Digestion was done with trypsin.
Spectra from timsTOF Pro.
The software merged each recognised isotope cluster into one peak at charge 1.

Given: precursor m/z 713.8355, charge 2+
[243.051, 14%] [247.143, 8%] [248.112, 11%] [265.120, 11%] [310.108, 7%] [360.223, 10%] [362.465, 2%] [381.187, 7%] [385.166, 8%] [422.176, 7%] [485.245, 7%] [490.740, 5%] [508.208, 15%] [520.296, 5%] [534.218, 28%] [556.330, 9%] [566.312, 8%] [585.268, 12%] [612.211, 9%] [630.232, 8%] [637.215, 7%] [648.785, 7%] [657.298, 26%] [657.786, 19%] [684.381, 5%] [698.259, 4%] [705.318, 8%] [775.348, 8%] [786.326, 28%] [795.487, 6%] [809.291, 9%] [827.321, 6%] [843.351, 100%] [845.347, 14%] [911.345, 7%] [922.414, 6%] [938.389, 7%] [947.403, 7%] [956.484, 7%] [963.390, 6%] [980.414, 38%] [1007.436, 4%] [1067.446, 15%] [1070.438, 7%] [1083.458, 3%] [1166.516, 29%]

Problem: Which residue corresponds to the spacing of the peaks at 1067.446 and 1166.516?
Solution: The gap equals 99.070 and corresponds to valine (V), which has a residue mass of 99.068.

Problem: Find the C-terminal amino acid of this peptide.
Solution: Arginine, R.

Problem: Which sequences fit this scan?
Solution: {"IFVSHGAGEHC[+57.0215]GR": "very strong, 99%"}

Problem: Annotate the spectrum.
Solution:
843.351 → y8+
980.414 → y9+
1166.516 → y11+
534.218 → y10++
786.326 → y7+
657.298 → y12++
1067.446 → y10+
360.223 → b3+
705.318 → parent-NH3++
247.143 → FV internal
566.312 → b5-H2O+
381.187 → VSHG internal
422.176 → y8++
648.785 → y12-NH3++
963.390 → y9-NH3+
698.259 → y6-NH3+

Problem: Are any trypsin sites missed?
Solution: The peptide contains none.

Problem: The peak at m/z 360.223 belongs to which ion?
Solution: The peak at m/z 360.223 is the ion b3+, which here means the first 3 residues (IFV), charge 1+.